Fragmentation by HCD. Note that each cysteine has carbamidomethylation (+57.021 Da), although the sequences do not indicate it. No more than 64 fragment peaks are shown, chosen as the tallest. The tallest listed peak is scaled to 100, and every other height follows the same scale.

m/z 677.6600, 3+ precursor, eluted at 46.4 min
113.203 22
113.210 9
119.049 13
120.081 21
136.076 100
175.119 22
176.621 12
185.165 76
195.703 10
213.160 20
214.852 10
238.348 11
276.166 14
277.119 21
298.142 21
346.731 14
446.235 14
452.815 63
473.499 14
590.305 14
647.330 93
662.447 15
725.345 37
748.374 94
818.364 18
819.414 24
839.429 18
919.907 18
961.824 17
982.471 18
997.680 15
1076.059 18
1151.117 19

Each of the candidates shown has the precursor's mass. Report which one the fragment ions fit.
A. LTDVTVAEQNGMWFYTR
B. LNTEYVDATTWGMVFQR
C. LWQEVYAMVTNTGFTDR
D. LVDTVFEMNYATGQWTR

Chosen: D (LVDTVFEMNYATGQWTR).

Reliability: very high
Ion assignments:
imm. F: 120.081
imm. Y: 136.076
y1: 175.119
a2: 185.165
b2: 213.160
y2: 276.166
FE internal: 277.119
y4: 590.305
y5: 647.330
y6: 748.374
y7: 819.414
y8: 982.471